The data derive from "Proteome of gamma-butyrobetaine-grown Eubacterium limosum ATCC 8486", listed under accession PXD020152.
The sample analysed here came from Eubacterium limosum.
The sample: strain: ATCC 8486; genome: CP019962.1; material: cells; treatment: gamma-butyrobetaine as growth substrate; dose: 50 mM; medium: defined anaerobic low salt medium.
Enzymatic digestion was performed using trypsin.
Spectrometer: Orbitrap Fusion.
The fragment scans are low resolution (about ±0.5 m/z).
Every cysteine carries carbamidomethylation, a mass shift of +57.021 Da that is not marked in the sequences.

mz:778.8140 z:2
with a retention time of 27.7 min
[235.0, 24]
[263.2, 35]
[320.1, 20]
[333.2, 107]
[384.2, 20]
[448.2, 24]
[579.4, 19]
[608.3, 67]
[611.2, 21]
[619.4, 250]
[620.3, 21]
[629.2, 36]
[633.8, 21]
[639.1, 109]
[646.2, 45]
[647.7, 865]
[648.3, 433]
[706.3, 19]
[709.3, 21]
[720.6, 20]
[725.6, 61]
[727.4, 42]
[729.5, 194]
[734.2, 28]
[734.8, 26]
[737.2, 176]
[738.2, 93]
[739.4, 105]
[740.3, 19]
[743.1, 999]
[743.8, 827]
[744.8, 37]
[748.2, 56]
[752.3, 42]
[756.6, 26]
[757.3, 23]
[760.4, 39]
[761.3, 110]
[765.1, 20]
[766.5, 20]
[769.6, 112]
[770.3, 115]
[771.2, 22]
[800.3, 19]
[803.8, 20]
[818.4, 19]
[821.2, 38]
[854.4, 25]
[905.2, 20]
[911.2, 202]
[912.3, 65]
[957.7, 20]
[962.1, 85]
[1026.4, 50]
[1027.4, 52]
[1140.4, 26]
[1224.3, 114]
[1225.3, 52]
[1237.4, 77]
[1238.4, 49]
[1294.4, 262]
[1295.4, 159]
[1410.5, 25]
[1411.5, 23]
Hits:
1. VYGPNDGDMCDWK: 99%
Mods: only the fixed ones; Molecular formula: C66H93N17O23S2; Calculated mass: 1555.6072 Da; Intensity explained: 45%; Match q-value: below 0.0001; Measured neutral mass: 1555.613 Da
Peak assignments: {"y2": 333.2, "y3": 448.2, "y4": 608.3, "y5": 739.4, "y6": 854.4, "y7": 911.2, "y8": 1026.4, "y9": 1140.4, "y10": 1237.4, "y10^2": 619.4, "y11": 1294.4, "y11^2": 647.7, "y12^2": 729.5, "b2": 263.2, "b3": 320.1, "b6": 646.2, "b11": 1224.3, "b12": 1410.5, "b6-17": 629.2, "b8-18": 800.3, "a2": 235.0, "p-18^2": 769.6, "y5 M+1": 740.3, "y7 M+1": 912.3, "b11 M+1": 1225.3, "y10 M+1": 1238.4, "y11 M+1": 1295.4, "b12 M+1": 1411.5}